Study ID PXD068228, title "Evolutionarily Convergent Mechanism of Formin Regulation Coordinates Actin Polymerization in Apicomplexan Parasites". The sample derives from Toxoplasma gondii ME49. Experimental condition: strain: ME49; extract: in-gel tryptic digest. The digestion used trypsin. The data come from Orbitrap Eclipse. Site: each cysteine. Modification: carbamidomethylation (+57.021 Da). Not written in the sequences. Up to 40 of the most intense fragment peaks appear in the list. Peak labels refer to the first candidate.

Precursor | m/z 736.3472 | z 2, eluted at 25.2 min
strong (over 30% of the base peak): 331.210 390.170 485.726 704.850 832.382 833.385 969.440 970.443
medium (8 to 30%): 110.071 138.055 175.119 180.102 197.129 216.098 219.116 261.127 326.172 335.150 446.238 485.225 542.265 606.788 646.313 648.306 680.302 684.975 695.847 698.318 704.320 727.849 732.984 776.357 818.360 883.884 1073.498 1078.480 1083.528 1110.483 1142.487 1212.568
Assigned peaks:
175.12,y1 +R
331.21,y3 +VG
446.24,y4 +D
646.31,y6 +AE
832.38,y8 +GE
969.44,y9 +H
485.23,y9++
261.13,b2 +LM[Oxidation]
390.17,b3 +E
197.13,b2-CH4SO
326.17,b3-CH4SO
110.07,H immonium
Possible peptides:
1. LM[Oxidation]ELHGEAEDVGR, 0.99
Molecular formula: C60H98N18O23S; Precursor mass error: +1.7 ppm; Backbone bonds with an ion: 8 of 12; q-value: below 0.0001; Organism: Toxoplasma gondii; Neutral mass: 1470.680 Da